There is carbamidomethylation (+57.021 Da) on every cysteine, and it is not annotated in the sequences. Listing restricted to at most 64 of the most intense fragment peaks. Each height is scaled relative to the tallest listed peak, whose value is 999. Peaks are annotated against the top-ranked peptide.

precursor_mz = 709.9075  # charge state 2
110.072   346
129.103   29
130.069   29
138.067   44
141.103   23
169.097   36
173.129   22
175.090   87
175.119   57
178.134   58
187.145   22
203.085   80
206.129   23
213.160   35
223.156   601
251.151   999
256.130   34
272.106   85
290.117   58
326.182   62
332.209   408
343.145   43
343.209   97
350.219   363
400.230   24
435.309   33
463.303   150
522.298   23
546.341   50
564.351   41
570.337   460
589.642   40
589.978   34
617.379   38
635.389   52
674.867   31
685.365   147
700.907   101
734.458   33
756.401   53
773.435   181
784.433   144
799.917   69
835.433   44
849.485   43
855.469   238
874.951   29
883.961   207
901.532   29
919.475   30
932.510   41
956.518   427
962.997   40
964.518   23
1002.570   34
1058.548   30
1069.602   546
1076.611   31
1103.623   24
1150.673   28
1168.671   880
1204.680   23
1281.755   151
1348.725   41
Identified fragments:
| m/z | ion |
|---|---|
| 175.119 | y(1) |
| 343.209 | y(3) |
| 570.337 | y(6) |
| 685.365 | y(7) |
| 784.433 | y(8) |
| 855.469 | y(9) |
| 956.518 | y(10) |
| 1069.602 | y(11) |
| 1168.671 | y(12) |
| 1281.755 | y(13) |
| 251.151 | b(2) |
| 350.219 | b(3) |
| 463.303 | b(4) |
| 564.351 | b(5) |
| 635.389 | b(6) |
| 734.458 | b(7) |
| 849.485 | b(8) |
| 1076.611 | b(11) |
| 326.182 | y(3)-NH3 |
| 332.209 | b(3)-H2O |
| 546.341 | b(5)-H2O |
| 617.379 | b(6)-H2O |
| 223.156 | a(2) |
| 435.309 | a(4) |
| 700.907 | prec-H2O^2 |
| 141.103 | internal PA-CO |
| 169.097 | internal PA |
| 213.160 | internal LV |
| 110.072 | immonium H |
Candidates, best first:
#1 HLVLTAVDGGIPAR 99%
Mods: none
Elemental formula: C63H107N19O18
Monoisotopic mass: 1417.8041 Da
Intensity explained: 80%
Backbone bonds with an ion: 10 of 13
From protein: Protocadherin alpha-C2 (PCDHAC2, Q9Y5I4)
Location: 224-237
Protein's organism: Homo sapiens
Precursor neutral mass: 1417.800 Da
Order taken from the database: G9-I11, P12-A13

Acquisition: Organism of origin: Homo sapiens. The spectra were recorded with HCD fragmentation.